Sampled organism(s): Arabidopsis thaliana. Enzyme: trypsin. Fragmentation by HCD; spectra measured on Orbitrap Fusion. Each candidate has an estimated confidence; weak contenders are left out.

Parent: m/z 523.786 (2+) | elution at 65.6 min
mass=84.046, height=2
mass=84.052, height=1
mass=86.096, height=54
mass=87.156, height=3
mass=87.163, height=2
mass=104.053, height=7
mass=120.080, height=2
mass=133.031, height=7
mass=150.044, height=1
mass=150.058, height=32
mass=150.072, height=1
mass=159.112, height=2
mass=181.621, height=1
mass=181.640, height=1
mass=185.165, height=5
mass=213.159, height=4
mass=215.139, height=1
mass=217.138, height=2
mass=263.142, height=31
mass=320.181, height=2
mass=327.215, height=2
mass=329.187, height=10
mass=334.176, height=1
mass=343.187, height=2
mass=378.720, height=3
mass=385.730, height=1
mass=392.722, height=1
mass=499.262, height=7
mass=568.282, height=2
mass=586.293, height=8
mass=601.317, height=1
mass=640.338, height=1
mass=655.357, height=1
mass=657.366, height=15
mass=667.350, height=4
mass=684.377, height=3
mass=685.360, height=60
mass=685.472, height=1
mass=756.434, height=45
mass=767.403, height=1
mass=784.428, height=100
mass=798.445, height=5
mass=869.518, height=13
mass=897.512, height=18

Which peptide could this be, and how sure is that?
GLRGDSVVLM (0.99)

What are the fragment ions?
| m/z | ion |
|---|---|
| 86.10 | immonium L/I |
| 104.05 | immonium M |
| 150.06 | y1 |
| 185.17 | internal VL-CO |
| 213.16 | internal VL |
| 263.14 | y2 |
| 327.22 | b3 |
| 334.18 | b7-H2O^2 |
| 343.19 | b7^2 |
| 392.72 | b8^2 |
| 499.26 | b5 |
| 568.28 | b6-H2O |
| 586.29 | b6 |
| 657.37 | a7 |
| 667.35 | b7-H2O |
| 685.36 | b7 |
| 756.43 | a8 |
| 767.40 | b8-NH3 |
| 784.43 | b8 |
| 869.52 | a9 |
| 897.51 | b9 |

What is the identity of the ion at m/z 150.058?
m/z 150.058 is labelled y1, which refers to the last residue (M), charge 1+.

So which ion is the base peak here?
m/z 784.428 is identified as b8, representing the first 8 residues (GLRGDSVV), charge 1+.

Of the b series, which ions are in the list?
b3, b5, b6, b7, b8 and b9.

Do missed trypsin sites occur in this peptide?
The count is 1, after R3.